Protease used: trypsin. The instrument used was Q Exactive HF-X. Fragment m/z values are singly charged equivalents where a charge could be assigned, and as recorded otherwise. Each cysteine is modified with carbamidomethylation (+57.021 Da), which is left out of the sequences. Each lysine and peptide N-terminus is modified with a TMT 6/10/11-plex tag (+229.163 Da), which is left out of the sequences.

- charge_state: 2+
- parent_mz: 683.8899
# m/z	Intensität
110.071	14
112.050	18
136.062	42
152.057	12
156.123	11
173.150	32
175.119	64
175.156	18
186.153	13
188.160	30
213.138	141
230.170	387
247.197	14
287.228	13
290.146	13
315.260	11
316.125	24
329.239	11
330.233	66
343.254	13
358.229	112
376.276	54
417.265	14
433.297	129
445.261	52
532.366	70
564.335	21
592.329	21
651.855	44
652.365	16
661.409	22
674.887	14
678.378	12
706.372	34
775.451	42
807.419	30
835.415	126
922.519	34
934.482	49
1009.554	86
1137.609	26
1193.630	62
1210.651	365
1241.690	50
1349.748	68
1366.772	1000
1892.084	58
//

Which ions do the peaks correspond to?
y1 376.276
y2 433.297
y3 532.366
y4 661.409
y5 775.451
y6 922.519
y7 1009.554
b1 358.229
b2 445.261
b3 592.329
b4 706.372
b5 835.415
b6 934.482
a1 330.233
a2 417.265
a3 564.335
a4 678.378
a5 807.419
precursor-H2O++ 674.887
precursor 1366.772
intact tag 230.170

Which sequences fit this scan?
QSFNEVGK
Confidence: very strong

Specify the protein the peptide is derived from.
Ras-related protein R-Ras (RRAS, P10301), residues 114 to 121.